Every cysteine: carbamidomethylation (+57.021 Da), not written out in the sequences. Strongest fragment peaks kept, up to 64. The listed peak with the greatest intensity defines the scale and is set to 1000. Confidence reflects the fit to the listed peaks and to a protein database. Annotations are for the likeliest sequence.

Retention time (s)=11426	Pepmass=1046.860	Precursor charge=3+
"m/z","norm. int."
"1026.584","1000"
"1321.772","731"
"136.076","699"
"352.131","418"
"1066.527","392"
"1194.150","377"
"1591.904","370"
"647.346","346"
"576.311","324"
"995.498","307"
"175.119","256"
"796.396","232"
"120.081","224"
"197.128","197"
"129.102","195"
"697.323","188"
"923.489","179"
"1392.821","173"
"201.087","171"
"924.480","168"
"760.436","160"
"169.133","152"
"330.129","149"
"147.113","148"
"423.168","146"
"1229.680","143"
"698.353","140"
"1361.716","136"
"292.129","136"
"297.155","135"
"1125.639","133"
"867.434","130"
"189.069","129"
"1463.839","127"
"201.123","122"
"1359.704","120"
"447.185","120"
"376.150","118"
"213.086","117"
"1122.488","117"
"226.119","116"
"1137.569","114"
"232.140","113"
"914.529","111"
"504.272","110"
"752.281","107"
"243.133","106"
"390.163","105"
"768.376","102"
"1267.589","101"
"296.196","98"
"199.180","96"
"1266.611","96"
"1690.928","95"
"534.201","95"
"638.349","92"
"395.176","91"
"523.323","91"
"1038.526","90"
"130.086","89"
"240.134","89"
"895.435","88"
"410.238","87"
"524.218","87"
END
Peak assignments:
y1 147.113
y4 504.272
y9 1026.584
y10 1125.639
y12 1321.772
y13 1392.821
y14 1463.839
y16 1591.904
y18^2 914.529
y23^2 1194.150
y24^2 1229.680
b2 189.069
b3 352.131
b4 423.168
b7 752.281
y1-H2O 129.102
y1-NH3 130.086
b5-H2O 534.201
a4 395.176
internal PV-CO 169.133
internal PV 197.128
internal AE 201.087
internal PQ 226.119
internal AAP 240.134
internal Q(+0.98)L 243.133
internal GYA 292.129
internal PVV 296.196
internal PQA 297.155
internal AEE 330.129
internal PYD 376.150
internal PQAL 410.238
internal APYD 447.185
internal PQALI 523.323
internal PQALID 638.349
imm Y 136.076
ID: MGYAEEAPYDAIHVGAAAPVVPQALIDQ(+0.98)LK (confidence 0.80) / MGYAEEAPYDAIHVGAAAPVVPQ(+0.98)ALIDQLK (confidence 0.05)
The peaks do not settle the modification site.
Organism: Homo sapiens

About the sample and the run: Organism: Homo sapiens. Recorded for this sample: run type: fraction series; strain: HEK293; material: cells; dose: 250 µg peptide; fraction: 02. Protein digestion was performed with trypsin. Which fragmentation method? HCD.